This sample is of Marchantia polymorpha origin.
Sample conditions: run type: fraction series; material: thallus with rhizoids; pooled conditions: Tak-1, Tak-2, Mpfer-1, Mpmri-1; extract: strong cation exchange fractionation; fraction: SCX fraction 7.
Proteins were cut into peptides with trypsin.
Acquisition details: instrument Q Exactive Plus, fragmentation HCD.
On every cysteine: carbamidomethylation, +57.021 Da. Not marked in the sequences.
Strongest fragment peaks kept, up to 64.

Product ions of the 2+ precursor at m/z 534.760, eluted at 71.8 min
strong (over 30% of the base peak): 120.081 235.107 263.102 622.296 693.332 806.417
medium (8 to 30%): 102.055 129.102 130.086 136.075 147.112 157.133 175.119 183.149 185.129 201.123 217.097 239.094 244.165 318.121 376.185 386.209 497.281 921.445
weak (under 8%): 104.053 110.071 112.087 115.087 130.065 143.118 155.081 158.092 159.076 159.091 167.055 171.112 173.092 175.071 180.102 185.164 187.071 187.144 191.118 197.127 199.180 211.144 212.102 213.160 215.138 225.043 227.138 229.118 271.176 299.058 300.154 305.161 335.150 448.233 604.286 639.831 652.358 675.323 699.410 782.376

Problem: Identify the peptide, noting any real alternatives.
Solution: FDLASSLCR
ID confidence: 99%

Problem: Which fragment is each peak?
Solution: 175.119 [y1]; 335.150 [y2]; 448.233 [y3]; 622.296 [y5]; 693.332 [y6]; 806.417 [y7]; 921.445 [y8]; 263.102 [b2]; 376.185 [b3]; 158.092 [y1-NH3]; 318.121 [y2-NH3]; 604.286 [y5-H2O]; 675.323 [y6-H2O]; 235.107 [a2]; 157.133 [LA-CO internal]; 159.076 [AS internal]; 175.071 [SS internal]; 185.129 [LA internal]; 201.123 [SL internal]; 229.118 [DL internal]; 300.154 [DLA internal]; 112.087 [imm R-NH3]; 120.081 [imm F]

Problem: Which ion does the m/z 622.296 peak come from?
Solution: m/z 622.296, ion y5, the last 5 residues (SSLCR), charge 1+.